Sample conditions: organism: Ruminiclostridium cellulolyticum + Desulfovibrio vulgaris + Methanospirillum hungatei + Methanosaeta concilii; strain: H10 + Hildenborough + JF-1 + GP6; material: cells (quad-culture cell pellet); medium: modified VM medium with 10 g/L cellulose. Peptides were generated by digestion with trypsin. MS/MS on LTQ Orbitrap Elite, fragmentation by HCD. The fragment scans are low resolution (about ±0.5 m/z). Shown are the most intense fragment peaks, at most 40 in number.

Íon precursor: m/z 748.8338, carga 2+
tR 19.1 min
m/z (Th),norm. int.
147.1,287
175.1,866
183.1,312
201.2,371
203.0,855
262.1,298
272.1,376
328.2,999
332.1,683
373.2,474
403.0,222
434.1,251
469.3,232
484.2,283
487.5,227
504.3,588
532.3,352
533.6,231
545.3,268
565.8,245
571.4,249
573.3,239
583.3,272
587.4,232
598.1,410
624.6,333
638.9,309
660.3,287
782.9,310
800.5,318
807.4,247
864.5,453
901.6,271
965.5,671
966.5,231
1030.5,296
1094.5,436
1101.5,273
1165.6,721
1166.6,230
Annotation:
mz,ion
147.1,y1
262.1,y2
504.3,y4
660.3,y6
807.4,y7
864.5,y8
965.5,y9
1094.5,y10
1165.6,y11
583.3,y11²⁺
203.0,b2
332.1,b3
403.0,b4
532.3,b5
373.2,y3-H2O
175.1,a2
966.5,y9+i
1166.6,y11+i
Sequence: MAQ[+0.9840]AETGM[+15.9949]GVIEDK
Reliability: firm
PTMs: deamidation on Q3 and oxidation on M8
Elemental formula: C60H101N15O25S2
Precursor mass error: -0.3 ppm
Intensity explained: 54%
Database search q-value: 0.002
Taxon: Ruminiclostridium cellulolyticum
Stretches of unproven order: M1-A2, G9-V10, I11-E12